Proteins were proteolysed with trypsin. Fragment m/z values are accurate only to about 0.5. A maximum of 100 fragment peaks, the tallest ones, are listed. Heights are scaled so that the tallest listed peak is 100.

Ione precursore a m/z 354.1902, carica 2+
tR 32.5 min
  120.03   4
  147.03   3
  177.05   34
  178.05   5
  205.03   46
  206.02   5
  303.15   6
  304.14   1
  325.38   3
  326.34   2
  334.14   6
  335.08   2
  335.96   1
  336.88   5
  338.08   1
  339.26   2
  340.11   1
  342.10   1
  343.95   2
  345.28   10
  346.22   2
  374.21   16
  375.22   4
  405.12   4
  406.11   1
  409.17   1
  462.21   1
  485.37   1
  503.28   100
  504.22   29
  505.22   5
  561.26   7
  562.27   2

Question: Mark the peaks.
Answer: [(503.28, "y5"), (205.03, "b2"), (177.05, "a2"), (504.22, "y5 13C"), (374.21, "y4"), (345.28, "precursor-H2O++"), (561.26, "b6"), (303.15, "y3"), (334.14, "b3"), (405.12, "b4"), (375.22, "y4 13C"), (120.03, "Imm-F"), (147.03, "y1"), (562.27, "b6 13C"), (462.21, "b5"), (406.11, "b4 13C")]

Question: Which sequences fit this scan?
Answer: GFEAGVK 99%